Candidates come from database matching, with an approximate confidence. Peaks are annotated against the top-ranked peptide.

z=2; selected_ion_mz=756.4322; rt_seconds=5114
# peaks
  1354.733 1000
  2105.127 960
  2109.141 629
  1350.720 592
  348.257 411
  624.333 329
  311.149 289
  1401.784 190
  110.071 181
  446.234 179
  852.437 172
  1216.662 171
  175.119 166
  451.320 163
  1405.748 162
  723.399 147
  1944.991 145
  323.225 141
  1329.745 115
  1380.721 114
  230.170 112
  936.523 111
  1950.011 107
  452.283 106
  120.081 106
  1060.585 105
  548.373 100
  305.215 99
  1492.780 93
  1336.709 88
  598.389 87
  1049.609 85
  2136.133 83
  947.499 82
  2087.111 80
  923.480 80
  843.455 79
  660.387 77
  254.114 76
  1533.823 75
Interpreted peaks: 120.081 F immonium; 175.119 y1; 305.215 tag ion; 452.283 b1; 660.387 y6; 947.499 y9; 1060.585 y10
Putative peptide: (tmtpro)-FLSAEAIGIMR
Posterior probability: 90%
Mods: a TMTpro tag on the N-terminus
Chemical formula: C62[13C]7H115N15[15N]2O18S
Protein match: Serine/threonine-protein kinase N1 (Pkn1, Q63433)
Position in protein: 841-851
Organism: Rattus norvegicus
Neutral mass: 1510.850 Da
Residues whose order the peaks leave open: S3-E5, A6-M10

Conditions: Sample species: Rattus norvegicus. Recorded for this sample: material: hippocampus; time: aged (70 weeks old at start); tmt mix: ethanol gavage and water gavage rats; fraction: 15. Cleaved with trypsin. Spectrometer: Q Exactive HF.